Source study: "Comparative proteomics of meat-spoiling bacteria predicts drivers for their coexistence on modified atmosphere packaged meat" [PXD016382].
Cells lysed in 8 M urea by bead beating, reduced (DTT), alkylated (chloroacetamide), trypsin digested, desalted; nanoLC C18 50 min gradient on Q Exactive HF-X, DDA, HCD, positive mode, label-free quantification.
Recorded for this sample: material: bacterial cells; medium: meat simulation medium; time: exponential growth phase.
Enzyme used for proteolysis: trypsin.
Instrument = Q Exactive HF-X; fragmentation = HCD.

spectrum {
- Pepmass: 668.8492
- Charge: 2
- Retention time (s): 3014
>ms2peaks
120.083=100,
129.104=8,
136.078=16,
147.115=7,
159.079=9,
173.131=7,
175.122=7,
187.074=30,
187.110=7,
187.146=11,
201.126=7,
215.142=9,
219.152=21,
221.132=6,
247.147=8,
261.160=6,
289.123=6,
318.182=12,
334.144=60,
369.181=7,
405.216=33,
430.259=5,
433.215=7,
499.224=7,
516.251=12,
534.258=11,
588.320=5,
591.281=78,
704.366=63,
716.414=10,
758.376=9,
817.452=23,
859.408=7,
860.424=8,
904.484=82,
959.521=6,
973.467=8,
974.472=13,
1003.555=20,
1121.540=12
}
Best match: GEFVSILGESGGGK
Estimated confidence: 99%
Precursor error: +12.6 ppm | Neutral mass: 1335.684 Da | Order taken from the database: G1-E2
Matched peaks:
- 120.08: imm. F
- 129.10: y1-H2O
- 147.12: y1
- 159.08: a2
- 173.13: int(SI-CO)
- 187.07: b2
- 187.11: y2-NH3
- 201.13: int(SI)
- 219.15: int(FV-CO)
- 247.15: int(FV)
- 261.16: y3
- 318.18: y4
- 334.14: b3
- 405.22: y5
- 433.22: b4
- 516.25: y6-H2O
- 534.26: y6
- 591.28: y7
- 704.37: y8
- 817.45: y9
- 904.48: y10
- 1003.56: y11